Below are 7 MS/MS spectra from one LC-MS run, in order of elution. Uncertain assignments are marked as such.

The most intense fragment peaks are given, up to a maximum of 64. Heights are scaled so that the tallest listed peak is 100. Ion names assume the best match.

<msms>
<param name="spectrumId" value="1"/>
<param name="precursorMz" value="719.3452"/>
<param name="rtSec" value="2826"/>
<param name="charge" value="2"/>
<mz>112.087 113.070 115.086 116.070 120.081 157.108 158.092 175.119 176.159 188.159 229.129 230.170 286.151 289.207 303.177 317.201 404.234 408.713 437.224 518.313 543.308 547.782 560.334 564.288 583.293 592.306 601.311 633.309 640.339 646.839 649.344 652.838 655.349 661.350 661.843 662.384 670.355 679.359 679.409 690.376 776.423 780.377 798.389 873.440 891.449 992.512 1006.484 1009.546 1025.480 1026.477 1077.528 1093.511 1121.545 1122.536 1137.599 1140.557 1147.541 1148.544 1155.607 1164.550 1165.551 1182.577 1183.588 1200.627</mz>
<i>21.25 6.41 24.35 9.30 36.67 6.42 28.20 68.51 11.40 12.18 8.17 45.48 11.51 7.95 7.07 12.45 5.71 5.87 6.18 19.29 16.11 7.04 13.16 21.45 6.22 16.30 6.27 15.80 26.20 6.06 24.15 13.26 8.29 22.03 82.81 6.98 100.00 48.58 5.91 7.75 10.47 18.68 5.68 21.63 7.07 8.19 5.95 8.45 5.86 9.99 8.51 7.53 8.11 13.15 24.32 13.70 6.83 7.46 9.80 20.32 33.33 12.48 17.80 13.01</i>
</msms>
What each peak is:
ion	m/z
y1	175.119
y3	303.177
y6	564.288
b1	317.201
b2	404.234
b3	560.334
y1-H2O	157.108
y1-NH3	158.092
y2-NH3	229.129
y3-NH3	286.151
y7-H3PO4	633.309
y8-H3PO4	780.377
b3-NH3	543.308
b4-NH3	690.376
b5-H3PO4	776.423
b9-H3PO4++	547.782
a1	289.207
prec-H3PO4++	670.355
imm(R-NH3)	112.087
imm(F)	120.081
tag ion	230.170
Top candidate: [+229.1629]-SSRFS[+79.9663]GGFGAR - very high, 99%
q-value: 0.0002

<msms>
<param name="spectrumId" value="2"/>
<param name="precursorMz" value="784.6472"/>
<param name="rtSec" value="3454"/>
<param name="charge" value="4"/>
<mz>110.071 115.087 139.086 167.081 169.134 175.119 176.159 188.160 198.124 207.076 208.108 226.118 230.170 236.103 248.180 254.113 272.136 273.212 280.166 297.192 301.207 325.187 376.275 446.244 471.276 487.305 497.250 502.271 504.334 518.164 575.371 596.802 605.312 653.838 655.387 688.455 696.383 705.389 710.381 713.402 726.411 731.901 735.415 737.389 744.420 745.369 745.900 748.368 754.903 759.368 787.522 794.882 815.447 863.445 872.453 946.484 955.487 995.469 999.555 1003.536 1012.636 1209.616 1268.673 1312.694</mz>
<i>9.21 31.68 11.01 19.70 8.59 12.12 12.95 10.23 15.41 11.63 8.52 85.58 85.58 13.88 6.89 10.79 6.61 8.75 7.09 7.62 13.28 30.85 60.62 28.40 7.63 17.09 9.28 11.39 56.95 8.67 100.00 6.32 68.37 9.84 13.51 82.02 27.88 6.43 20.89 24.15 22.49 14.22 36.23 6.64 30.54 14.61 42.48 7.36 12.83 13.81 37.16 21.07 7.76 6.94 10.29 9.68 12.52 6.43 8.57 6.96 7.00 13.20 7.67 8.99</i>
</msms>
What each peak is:
ion	m/z
y1	376.275
y2	504.334
y3	575.371
y4	688.455
y5	787.522
y7	1012.636
b2	446.244
b5	748.368
b7	1003.536
b7++	502.271
b11++	759.368
b12++	794.882
y2-NH3	487.305
b9-H3PO4	1209.616
b9-H3PO4++	605.312
b10-H3PO4++	653.838
b11-H3PO4++	710.381
b12-H3PO4++	745.900
int(PQ-CO)	198.124
int(PQ)	226.118
int(PQV)	325.187
imm(H)	110.071
tag ion	230.170
Top candidate: [+229.1629]-TDSQSVRHS[+79.9663]PIAPSS[+79.9663]PSPQVLAQK[+229.1629] - low, 55%; [+229.1629]-TDSQSVRHS[+79.9663]PIAPSSPS[+79.9663]PQVLAQK[+229.1629] - very low, 35%; [+229.1629]-TDSQSVRHS[+79.9663]PIAPS[+79.9663]SPSPQVLAQK[+229.1629] - very low, 10%

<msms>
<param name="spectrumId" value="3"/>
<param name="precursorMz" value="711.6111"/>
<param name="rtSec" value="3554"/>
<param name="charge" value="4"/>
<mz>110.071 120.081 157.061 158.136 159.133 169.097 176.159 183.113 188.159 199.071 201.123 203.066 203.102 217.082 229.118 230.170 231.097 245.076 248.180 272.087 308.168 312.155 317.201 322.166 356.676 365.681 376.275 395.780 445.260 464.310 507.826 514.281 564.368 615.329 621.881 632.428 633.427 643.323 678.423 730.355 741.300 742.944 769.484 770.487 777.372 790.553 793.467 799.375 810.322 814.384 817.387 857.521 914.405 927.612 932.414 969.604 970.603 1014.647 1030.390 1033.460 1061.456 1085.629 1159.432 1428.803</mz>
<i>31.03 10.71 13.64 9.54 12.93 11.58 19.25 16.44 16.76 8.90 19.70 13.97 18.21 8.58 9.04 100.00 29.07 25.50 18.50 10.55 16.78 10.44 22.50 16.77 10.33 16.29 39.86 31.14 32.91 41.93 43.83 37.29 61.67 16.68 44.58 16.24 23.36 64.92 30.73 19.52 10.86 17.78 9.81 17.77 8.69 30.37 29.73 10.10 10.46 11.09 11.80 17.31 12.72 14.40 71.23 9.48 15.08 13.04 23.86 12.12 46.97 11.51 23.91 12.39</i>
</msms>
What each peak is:
ion	m/z
y1	376.275
y3	790.553
y3++	395.780
y4	927.612
y4++	464.310
y5	1014.647
y5++	507.826
y6++	564.368
y7++	621.881
y8++	678.423
y9++	742.944
y10++	793.467
b1	317.201
b2	445.260
b4	741.300
b7	1030.390
b8	1159.432
b3-H3PO4	514.281
b4-H3PO4	643.323
b5-H3PO4	730.355
b5-H2O	810.322
b6-H3PO4	817.387
b7-H3PO4	932.414
b8-H3PO4	1061.456
int(VT-H2O)	183.113
int(ES-H2O)	199.071
int(VT)	201.123
int(SD)	203.066
int(TE-CO)	203.102
int(ES)	217.082
int(EV)	229.118
int(TE)	231.097
int(DE)	245.076
imm(H)	110.071
tag ion	230.170
Top candidate: [+229.1629]-SQS[+79.9663]ESSDEVTELDLSHGK[+229.1629]K[+229.1629] - very high, 99%
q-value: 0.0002

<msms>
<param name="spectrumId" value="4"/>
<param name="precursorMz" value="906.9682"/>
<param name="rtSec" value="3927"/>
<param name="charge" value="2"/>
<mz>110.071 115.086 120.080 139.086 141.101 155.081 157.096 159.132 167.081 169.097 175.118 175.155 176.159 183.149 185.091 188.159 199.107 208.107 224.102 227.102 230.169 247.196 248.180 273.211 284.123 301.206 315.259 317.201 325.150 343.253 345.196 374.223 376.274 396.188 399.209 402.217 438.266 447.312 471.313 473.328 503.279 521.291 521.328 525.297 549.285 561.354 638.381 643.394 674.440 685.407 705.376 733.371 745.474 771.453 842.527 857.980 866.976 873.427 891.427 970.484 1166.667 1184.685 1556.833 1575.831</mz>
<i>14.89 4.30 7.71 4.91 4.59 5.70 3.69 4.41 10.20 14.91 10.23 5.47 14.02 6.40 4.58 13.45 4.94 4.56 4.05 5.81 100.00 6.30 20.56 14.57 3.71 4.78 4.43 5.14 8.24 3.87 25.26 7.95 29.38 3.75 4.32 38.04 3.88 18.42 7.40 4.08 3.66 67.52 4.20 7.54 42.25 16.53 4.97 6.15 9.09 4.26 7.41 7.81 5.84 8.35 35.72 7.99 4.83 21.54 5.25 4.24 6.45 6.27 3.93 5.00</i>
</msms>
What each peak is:
ion	m/z
y1	376.274
y2	447.312
y3	561.354
y4	674.440
y5	745.474
y6	842.527
b1	345.196
b2	402.217
b3	549.285
b5	733.371
y10-H3PO4	1166.667
b7-H3PO4	873.427
b8-H3PO4	970.484
a1	317.201
a2	374.223
a3	521.291
a5	705.376
prec-H3PO4++	857.980
int(PA-CO)	141.101
int(PS-CO)	157.096
int(PS-H2O)	167.081
int(PA)	169.097
int(PS)	185.091
imm(F)	120.080
tag ion	230.169
Top candidate: [+229.1629]-DGFPSGT[+79.9663]PALNAK[+229.1629] - high, 95%
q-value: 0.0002

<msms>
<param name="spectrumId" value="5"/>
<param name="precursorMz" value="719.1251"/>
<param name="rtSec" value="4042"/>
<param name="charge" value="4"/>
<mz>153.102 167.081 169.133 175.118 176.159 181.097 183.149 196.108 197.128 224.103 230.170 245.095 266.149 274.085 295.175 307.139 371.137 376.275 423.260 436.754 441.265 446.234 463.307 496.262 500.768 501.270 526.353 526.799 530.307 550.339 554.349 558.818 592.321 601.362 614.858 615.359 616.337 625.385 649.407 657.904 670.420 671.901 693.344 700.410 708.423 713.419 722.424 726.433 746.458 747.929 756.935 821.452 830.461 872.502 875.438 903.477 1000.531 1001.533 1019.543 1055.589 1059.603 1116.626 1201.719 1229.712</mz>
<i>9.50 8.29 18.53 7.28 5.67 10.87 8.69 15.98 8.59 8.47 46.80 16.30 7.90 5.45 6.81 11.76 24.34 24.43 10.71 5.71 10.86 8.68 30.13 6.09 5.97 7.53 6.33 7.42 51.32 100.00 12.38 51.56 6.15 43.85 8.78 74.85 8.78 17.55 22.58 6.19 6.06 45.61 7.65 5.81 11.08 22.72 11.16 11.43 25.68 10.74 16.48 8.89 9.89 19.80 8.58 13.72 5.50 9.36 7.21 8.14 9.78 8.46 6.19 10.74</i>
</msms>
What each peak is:
ion	m/z
y1	376.275
y2	463.307
y3	550.339
y4	649.407
y5	746.458
b3++	423.260
b5	1059.603
b5++	530.307
b6	1116.626
b6++	558.818
b7	1229.712
b7++	615.359
b8++	671.901
b9++	722.424
b11++	830.461
y7-H3PO4	872.502
y7-H3PO4++	436.754
y8-H3PO4	1019.543
b9-H2O++	713.419
b10-H2O++	756.935
b11-H2O++	821.452
a7	1201.719
int(PV-CO)	169.133
int(PV)	197.128
int(PM[+15.9949])	245.095
tag ion	230.170
Top candidate: [+229.1629]-EK[+229.1629]EVDGLLTSEPM[+15.9949]GS[+79.9663]PVSSK[+229.1629] - high, 95%
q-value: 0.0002

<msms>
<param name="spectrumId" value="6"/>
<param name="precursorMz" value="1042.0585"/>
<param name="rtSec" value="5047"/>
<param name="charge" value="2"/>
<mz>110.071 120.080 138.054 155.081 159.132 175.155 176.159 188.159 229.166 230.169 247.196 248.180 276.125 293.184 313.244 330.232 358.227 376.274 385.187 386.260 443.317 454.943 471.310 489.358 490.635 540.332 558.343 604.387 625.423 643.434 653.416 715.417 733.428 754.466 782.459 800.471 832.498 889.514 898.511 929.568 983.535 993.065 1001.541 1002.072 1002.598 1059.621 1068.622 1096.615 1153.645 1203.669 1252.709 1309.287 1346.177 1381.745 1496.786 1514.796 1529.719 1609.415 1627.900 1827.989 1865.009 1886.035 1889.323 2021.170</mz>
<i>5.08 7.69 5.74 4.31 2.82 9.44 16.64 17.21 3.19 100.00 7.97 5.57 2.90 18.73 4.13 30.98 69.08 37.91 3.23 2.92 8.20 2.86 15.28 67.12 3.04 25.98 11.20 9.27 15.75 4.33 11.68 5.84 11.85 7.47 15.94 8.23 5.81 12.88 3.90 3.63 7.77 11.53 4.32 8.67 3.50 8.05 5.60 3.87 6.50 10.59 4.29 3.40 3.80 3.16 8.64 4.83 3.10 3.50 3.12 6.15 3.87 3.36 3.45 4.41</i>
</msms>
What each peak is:
ion	m/z
y1	376.274
y2	489.358
y3	604.387
y4	733.428
y5	832.498
y6	889.514
y7	1002.598
y8	1059.621
y10	1203.669
b1	358.227
b2	471.310
y4-H2O	715.417
y14-H3PO4	1627.900
b3-H3PO4	540.332
b4-H3PO4	653.416
b5-H3PO4	782.459
b8-H3PO4	983.535
b9-H3PO4	1096.615
b10-H3PO4	1153.645
b11-H3PO4	1252.709
b12-H3PO4	1381.745
b13-H3PO4	1496.786
a1	330.232
a2	443.317
prec-H3PO4++	993.065
tag ion	230.169
Top candidate: [+229.1629]-QLS[+79.9663]LEGSGLGVEDLK[+229.1629] - moderate, 70%; [+229.1629]-QLSLEGS[+79.9663]GLGVEDLK[+229.1629] - very low, 30%

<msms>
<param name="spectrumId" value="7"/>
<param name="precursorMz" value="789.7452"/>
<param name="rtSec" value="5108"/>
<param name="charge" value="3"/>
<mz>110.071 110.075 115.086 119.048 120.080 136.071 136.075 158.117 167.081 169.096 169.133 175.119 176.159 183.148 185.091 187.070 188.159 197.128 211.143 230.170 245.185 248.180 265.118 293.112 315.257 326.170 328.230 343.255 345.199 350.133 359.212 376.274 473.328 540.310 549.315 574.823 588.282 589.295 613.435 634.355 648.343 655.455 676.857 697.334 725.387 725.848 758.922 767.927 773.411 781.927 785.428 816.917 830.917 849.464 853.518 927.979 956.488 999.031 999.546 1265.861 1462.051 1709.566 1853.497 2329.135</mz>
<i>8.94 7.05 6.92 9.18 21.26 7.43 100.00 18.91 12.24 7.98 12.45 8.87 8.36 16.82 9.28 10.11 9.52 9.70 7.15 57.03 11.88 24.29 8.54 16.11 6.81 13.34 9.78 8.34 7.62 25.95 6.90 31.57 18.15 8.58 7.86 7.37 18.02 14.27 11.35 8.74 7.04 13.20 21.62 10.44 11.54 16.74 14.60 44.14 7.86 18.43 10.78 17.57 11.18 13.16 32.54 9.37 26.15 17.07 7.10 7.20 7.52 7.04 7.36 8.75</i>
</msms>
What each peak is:
ion	m/z
y2	245.185
b1	343.255
b3	655.455
b3++	328.230
b7++	589.295
b9++	697.334
b10++	725.848
b12++	830.917
b5-H3PO4	853.518
b7-H3PO4++	540.310
b9-H3PO4++	648.343
b10-H3PO4++	676.857
b11-H3PO4++	725.387
b12-H3PO4++	781.927
b14-H3PO4++	927.979
b15-H3PO4++	956.488
a1	315.257
int(YEG)	350.133
imm(Y)	136.075
tag ion	230.170
Top candidate: [+229.1629]-LRRES[+79.9663]PESEGPIYEGLIL - very high, 98%
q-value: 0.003

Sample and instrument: The sample analysed here came from Homo sapiens. Conditions of this sample: strain: KKU-100; material: biliary tract cancer cells; extract: IMAC phosphopeptide enrichment. Peptides were generated by digestion with trypsin. Instrument: Q Exactive.